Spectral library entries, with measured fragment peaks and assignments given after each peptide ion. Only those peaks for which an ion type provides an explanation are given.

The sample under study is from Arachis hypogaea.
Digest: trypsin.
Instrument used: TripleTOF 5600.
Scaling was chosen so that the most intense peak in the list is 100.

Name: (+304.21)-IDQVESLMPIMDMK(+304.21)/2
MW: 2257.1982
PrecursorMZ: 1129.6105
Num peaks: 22
305.213 24 tag ion
418.300 24 b1
451.309 32 y1
457.207 13 internal-PIMD
533.311 100 b2
582.344 54 y2
661.379 32 b3
697.381 17 y3
732.455 27 a4
760.459 46 b4
828.419 19 y4
889.482 27 b5
958.497 23 b6-H2O
976.515 30 b6
1038.558 52 y6
1061.607 31 a7
1089.599 36 b7
1169.586 30 y7
1220.652 49 b8
1369.739 23 y9
1480.772 16 y10-H2O
1498.758 16 y10
Confidence: secure, 99%

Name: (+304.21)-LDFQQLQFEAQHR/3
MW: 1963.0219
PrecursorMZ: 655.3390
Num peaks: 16
110.072 35 immonium H
175.121 41 y1
305.210 37 tag ion
418.296 35 b1
511.267 20 y4
533.325 100 b2
640.306 31 y5
680.395 63 b3
770.358 21 y6-NH3
780.456 17 a4
787.389 63 y6
808.444 37 b4
898.424 31 y7-NH3
936.506 33 b5
1028.523 33 y8
1156.578 18 y9
Confidence: secure, 99%

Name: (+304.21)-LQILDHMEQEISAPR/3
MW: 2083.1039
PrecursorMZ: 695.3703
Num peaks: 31
110.071 99 immonium H
175.121 26 y1
242.151 18 internal-QI
253.094 18 internal-DH
255.146 50 y2-NH3
272.174 37 y2
305.211 26 tag ion
343.212 16 y3
418.296 100 b1
430.238 42 y4
518.357 17 a2
543.326 27 y5
546.350 77 b2
599.283 24 y10^2
642.856 17 b8^2
659.446 41 b3
672.362 34 y6
689.706 15 precursor-NH3^3
772.529 31 b4
800.437 34 y7
887.550 92 b5
912.445 14 y8-NH3
929.458 63 y8
996.611 38 a6
1024.609 80 b6
1060.518 48 y9
1155.637 16 b7
1312.579 25 y11
1412.752 21 b9
1541.805 29 b10
1649.813 15 y14-NH3
Confidence: secure, 99%

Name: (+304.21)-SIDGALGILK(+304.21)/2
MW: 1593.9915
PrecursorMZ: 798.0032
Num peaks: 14
305.210 4 tag ion
392.247 4 b1
451.296 5 y6-NH3^2
451.316 20 y1
505.323 3 b2
564.391 6 y2
620.356 11 b3
748.427 3 b5
861.482 8 b6
918.518 4 b7
975.647 5 y7
1031.610 5 b8
1144.691 3 b9
1595.006 100 precursor
Confidence: secure, 99%

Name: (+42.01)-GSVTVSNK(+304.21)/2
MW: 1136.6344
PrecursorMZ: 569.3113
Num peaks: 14
258.147 27 a3
268.130 31 b3-H2O
286.134 21 b3
305.209 42 tag ion
369.176 100 b4-H2O
387.189 23 b4
451.315 94 y1
468.245 35 b5-H2O
565.352 26 y2
634.379 18 y3-H2O
652.388 86 y3
734.434 19 y4-NH3
751.464 27 y4
852.509 33 y5
Confidence: secure, 99%